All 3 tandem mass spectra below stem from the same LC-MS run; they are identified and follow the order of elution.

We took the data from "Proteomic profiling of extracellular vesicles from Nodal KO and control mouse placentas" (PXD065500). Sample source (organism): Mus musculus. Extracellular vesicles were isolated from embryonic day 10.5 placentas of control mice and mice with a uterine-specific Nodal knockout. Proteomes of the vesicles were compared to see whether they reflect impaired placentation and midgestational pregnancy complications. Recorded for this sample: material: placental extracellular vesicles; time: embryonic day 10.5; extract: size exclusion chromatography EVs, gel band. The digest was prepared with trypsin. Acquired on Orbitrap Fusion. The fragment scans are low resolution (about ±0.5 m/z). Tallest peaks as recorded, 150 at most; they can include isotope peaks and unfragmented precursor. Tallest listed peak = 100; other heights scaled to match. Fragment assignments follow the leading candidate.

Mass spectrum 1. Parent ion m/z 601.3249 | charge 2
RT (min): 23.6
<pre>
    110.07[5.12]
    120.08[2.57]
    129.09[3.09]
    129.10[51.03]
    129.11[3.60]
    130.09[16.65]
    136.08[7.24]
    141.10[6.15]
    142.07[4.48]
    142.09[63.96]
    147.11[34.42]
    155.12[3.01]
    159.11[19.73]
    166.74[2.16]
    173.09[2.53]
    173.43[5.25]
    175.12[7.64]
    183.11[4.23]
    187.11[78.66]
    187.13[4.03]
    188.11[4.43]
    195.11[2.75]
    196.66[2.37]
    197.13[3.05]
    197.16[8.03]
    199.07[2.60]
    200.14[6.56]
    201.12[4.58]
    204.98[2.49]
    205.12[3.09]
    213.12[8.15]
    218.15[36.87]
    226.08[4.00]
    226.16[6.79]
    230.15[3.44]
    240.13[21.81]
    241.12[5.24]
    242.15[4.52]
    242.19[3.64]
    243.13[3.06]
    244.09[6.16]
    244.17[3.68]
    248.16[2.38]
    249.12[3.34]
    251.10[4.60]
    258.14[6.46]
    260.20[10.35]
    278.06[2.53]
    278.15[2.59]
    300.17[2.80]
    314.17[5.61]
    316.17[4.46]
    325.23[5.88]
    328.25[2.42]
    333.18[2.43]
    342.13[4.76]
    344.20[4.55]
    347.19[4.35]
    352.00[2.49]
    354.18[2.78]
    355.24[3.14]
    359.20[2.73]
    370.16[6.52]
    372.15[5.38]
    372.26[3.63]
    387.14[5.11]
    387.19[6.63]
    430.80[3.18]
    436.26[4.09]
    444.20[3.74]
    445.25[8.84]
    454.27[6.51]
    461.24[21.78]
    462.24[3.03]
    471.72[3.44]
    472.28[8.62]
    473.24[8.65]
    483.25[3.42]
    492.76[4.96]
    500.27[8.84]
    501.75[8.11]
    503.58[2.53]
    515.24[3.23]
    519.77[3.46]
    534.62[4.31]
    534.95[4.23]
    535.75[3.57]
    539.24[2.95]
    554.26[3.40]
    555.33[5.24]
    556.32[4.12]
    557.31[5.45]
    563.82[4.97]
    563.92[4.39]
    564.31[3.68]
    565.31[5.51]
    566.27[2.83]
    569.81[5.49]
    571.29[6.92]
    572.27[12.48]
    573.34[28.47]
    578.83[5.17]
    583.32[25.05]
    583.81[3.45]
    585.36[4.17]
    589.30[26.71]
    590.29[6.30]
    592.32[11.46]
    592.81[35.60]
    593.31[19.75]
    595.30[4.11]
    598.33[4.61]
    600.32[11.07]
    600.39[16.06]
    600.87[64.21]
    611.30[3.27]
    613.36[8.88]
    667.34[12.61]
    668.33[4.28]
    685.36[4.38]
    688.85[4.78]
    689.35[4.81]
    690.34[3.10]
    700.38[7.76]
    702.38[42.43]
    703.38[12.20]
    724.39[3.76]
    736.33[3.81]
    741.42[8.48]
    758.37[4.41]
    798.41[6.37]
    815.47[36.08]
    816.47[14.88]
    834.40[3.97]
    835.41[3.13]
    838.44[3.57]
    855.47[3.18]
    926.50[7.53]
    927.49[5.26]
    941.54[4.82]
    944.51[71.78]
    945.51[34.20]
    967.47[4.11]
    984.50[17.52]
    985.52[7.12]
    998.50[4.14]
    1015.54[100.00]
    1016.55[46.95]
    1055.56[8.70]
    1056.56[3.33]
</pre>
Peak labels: 147.11 = y1 +K, 260.20 = y2 +L, 572.27 = y5 +LAQ, 815.47 = y7 +DK, 944.51 = y8 +E, 473.24 = y8++, 258.14 = b2 +QE, 387.19 = b3 +E, 1055.56 = b9, 129.10 = y1-H2O, 240.13 = b2-H2O, 613.36 = b5-NH3, 230.15 = a2, 359.20 = a3, 592.32 = precursor-H2O++, 816.47 = y7 13C, 945.51 = y8 13C
Potential peptides:
* QEEDKLAQLK: 0.99
Mass error: +0.2 ppm | Stretches of unproven order: Q1-E2, D4-K5, L6-Q8

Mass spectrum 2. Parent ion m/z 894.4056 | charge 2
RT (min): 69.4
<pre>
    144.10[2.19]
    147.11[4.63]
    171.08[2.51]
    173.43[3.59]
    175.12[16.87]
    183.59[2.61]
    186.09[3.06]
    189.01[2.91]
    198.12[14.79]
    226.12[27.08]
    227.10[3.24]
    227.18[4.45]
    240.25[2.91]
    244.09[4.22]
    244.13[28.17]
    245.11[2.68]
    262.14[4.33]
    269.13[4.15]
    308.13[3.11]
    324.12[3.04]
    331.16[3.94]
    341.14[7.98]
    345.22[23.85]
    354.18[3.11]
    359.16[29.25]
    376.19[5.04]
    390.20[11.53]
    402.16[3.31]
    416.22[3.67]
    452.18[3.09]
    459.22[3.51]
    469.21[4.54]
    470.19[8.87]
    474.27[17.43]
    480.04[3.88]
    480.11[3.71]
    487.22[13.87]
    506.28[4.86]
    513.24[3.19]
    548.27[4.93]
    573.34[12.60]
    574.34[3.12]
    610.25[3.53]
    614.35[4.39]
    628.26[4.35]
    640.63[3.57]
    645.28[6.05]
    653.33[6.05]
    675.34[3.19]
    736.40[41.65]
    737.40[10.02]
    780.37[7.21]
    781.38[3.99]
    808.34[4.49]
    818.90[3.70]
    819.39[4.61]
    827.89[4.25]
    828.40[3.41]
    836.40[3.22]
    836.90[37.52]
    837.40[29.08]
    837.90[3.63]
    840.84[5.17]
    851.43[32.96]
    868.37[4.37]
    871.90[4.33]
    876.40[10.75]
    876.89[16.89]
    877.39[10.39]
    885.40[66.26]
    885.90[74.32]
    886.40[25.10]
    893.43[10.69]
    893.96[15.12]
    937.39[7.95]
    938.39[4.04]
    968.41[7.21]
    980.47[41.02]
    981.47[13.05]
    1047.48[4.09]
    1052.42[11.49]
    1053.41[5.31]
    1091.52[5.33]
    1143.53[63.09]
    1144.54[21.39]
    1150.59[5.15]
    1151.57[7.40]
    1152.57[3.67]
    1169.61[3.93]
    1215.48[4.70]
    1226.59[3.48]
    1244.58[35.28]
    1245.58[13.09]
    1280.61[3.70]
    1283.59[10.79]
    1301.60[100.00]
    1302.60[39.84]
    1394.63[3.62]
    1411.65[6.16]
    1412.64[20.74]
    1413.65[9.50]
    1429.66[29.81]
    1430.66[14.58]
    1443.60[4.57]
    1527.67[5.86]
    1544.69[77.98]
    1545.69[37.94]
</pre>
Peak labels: 175.12 = y1 +R, 262.14 = y2 +S, 359.16 = y3 +P, 487.22 = y4 +K, 1544.69 = y14, 836.90 = y16++ +GA, 244.13 = b3 +DGA, 474.27 = b5 +VM, 1301.60 = b13, 1429.66 = b14 +K, 341.14 = y3-H2O, 1527.67 = y14-NH3, 226.12 = b3-H2O, 628.26 = b7-H2O, 968.41 = b10-H2O, 1283.59 = b13-H2O, 1411.65 = b14-H2O, 1412.64 = b14-NH3, 885.40 = precursor-H2O++, 1302.60 = b13 13C, 1413.65 = b14-NH3 13C, 1430.66 = b14 13C, 1545.69 = y14 13C
Potential peptides:
* DGAVMDGWPGEADKPSR: 0.95
Mass error: +1.2 ppm | Stretches of unproven order: G2-A3, V4-M5, D6-D13

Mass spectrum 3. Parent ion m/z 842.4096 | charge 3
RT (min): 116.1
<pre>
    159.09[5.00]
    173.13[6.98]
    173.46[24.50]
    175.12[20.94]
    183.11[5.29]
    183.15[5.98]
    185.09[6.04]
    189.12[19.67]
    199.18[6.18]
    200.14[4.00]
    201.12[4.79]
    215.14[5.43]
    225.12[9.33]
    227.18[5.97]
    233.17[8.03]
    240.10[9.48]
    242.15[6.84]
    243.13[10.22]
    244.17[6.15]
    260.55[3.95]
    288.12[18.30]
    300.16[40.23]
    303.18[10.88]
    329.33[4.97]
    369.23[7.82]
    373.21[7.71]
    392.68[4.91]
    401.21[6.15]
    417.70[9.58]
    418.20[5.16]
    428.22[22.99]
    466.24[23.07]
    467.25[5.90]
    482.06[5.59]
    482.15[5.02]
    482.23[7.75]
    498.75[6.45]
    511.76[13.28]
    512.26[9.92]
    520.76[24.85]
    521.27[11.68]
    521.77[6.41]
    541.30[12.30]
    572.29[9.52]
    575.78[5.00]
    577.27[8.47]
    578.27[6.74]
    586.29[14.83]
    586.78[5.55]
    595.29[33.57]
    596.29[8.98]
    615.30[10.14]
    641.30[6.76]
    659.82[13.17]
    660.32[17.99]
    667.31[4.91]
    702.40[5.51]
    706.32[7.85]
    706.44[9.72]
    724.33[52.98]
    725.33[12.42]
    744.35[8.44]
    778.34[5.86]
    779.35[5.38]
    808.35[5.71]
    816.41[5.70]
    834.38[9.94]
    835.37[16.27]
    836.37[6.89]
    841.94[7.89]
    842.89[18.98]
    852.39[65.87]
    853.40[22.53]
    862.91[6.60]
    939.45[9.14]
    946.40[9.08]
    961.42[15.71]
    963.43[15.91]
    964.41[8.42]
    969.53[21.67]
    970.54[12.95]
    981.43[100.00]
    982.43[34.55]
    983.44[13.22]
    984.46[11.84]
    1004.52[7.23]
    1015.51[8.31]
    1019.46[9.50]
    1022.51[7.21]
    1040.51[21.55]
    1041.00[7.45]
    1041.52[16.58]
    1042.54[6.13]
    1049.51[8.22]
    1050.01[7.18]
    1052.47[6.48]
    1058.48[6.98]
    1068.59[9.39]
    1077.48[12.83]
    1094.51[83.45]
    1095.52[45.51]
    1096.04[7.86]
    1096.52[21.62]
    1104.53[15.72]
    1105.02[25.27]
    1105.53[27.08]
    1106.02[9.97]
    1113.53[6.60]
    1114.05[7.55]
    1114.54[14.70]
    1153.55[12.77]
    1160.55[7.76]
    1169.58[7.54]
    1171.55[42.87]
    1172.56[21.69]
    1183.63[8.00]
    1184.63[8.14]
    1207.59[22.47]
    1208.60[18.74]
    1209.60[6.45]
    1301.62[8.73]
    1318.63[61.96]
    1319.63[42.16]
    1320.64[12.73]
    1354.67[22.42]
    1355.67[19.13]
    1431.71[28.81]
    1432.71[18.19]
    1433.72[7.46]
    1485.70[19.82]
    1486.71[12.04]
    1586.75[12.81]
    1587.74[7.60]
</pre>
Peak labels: 175.12 = y1 +R, 227.18 = y3++ +DY, 724.33 = y6 +SAL, 853.40 = y7 +E, 981.43 = y8 +Q, 1094.51 = y9 +I, 1207.59 = y10 +I, 201.12 = b2 +LS, 288.12 = b3 +S, 808.35 = b7, 1049.51 = b9 +QI, 1318.63 = b11 +RI, 659.82 = b11++, 1431.71 = b12 +I, 706.32 = y6-H2O, 835.37 = y7-H2O, 963.43 = y8-H2O, 1077.48 = y9-NH3, 183.15 = b2-H2O, 173.13 = a2, 725.33 = y6 13C, 982.43 = y8 13C, 1095.52 = y9 13C, 1208.60 = y10 13C, 1319.63 = b11 13C, 1432.71 = b12 13C
Potential peptides:
* LSSDC[+58.0055]EDQIRIIIQESALDYR: 0.90